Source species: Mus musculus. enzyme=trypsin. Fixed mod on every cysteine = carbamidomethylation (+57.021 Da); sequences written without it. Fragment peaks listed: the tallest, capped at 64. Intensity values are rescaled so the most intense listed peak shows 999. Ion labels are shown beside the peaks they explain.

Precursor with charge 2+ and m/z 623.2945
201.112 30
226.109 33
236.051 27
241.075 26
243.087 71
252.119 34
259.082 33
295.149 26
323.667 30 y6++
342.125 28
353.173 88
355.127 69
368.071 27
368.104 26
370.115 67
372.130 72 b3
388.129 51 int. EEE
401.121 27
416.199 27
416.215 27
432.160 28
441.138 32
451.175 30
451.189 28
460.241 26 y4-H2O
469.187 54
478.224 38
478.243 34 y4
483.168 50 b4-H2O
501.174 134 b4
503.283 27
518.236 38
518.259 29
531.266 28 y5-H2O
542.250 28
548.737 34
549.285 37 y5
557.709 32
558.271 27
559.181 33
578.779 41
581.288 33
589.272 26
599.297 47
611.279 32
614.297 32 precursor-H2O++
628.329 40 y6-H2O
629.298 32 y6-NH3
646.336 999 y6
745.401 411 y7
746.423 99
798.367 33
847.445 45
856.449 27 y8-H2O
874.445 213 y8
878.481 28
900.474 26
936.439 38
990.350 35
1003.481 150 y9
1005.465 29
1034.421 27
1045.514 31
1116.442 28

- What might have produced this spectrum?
  [Acetyl]-AEEEVPATTEK (high, 99%)

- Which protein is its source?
  Adenylate kinase 7 (Ak7, F8WIC0), residues 2 to 12.

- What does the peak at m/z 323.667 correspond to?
  At m/z 323.667: y6++, corresponding to the last 6 residues (PATTEK), charge 2+.

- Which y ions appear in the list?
  y4, y5, y6, y7, y8 and y9.

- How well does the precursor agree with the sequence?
  That is an error of -2.2 ppm, since the calculated m/z is 623.2959.